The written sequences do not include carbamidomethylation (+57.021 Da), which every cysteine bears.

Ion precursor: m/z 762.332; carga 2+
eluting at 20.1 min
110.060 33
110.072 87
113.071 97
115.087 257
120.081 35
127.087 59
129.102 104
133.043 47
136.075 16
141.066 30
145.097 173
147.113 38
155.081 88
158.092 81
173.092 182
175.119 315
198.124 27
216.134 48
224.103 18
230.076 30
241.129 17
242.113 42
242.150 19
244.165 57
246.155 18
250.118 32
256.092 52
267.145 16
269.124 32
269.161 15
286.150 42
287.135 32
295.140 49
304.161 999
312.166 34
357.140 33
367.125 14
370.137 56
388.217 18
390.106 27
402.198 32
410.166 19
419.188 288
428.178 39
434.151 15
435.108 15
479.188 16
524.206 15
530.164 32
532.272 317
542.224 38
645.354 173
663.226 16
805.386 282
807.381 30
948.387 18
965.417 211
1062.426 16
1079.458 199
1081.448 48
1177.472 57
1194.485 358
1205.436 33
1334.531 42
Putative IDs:
1. ATR(+0.98)DNCCILDER [0.99]
Modifications: citrullination on R3; Theoretical neutral mass: 1522.6504 Da; Intensity explained: 71%; Bonds covered: 10 of 11; From protein: Fibrinogen gamma chain (FGG, P02679); Location: 29-40; Species: Homo sapiens; Measured neutral mass: 1522.649 Da
Ions assigned:
110.060 33 <?>
110.072 87 <?>
113.071 97 <?>
115.087 257 <?>
120.081 35 <?>
127.087 59 <?>
129.102 104 <?>
133.043 47 <imm(C(cam))>
136.075 16 <?>
141.066 30 <?>
145.097 173 <a2+>
147.113 38 <?>
155.081 88 <b2-H2O+>
158.092 81 <y1-NH3+>
173.092 182 <b2+>
175.119 315 <y1+>
198.124 27 <?>
216.134 48 <?>
224.103 18 <?>
230.076 30 <internal DN>
241.129 17 <?>
242.113 42 <?>
242.150 19 <?>
244.165 57 <?>
246.155 18 <?>
250.118 32 <?>
256.092 52 <?>
267.145 16 <?>
269.124 32 <?>
269.161 15 <?>
286.150 42 <y2-H2O+>
287.135 32 <y2-NH3+>
295.140 49 <?>
304.161 999 <y2+>
312.166 34 <b3-H2O+>
357.140 33 <?>
367.125 14 <?>
370.137 56 <?>
388.217 18 <?>
390.106 27 <internal DNC>
402.198 32 <?>
410.166 19 <?>
419.188 288 <y3+>
428.178 39 <b4-NH3+>
434.151 15 <internal CCI>
435.108 15 <internal NCC>
479.188 16 <?>
524.206 15 <?>
530.164 32 <?>
532.272 317 <y4+>
542.224 38 <b5-NH3+>
645.354 173 <y5+>
663.226 16 <?>
805.386 282 <y6+>
807.381 30 <?>
948.387 18 <y7-NH3+>
965.417 211 <y7+>
1062.426 16 <y8-NH3+>
1079.458 199 <y8+>
1081.448 48 <?>
1177.472 57 <?>
1194.485 358 <y9+>
1205.436 33 <?>
1334.531 42 <?>

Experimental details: The sample originates from Homo sapiens. Conditions of this sample: material: lung tissue; clinical group: lung squamous cell carcinoma tumor; method: label-free LC-MS/MS, Q Exactive, basic reversed-phase fractionation; fraction: bRPLC fraction 09. Fragmentation = HCD.